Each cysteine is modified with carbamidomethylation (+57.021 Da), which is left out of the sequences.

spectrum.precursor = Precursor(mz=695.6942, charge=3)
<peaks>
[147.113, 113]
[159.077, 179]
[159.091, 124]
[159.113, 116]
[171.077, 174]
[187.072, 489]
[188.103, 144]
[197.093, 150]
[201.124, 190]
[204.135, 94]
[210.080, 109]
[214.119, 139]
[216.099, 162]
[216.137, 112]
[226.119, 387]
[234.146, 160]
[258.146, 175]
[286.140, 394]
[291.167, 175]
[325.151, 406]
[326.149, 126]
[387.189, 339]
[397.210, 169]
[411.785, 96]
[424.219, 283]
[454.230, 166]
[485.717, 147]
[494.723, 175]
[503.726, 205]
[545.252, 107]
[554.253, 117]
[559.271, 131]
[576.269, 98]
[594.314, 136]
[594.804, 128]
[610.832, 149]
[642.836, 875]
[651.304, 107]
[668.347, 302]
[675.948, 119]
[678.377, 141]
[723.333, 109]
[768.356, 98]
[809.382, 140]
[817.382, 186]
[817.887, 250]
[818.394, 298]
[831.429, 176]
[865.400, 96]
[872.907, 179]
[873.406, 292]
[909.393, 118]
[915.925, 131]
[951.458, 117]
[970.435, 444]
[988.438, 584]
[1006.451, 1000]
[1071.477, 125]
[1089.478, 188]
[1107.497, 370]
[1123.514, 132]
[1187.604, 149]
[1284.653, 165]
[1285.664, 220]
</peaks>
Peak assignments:
y1 +K	147.11
y7	865.40
y10 +PPK	1187.60
y10^2	594.31
y11 +P	1284.65
y11^2	642.84
y14^2 +YTI	831.43
b2 +[+27.9949]-AP	197.09
b3 +Q	325.15
b4 +V	424.22
b11^2	610.83
y11 M+1	1285.66
Matches:
* [+27.9949]-APQVYTIPPPKEQM[+15.9949]AKDK | 35%

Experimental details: This sample is of Mus musculus origin. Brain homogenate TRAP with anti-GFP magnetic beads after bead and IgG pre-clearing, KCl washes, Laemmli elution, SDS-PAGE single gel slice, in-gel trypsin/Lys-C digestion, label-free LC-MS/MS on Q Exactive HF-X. Protease used: trypsin. Method used for fragmentation: HCD.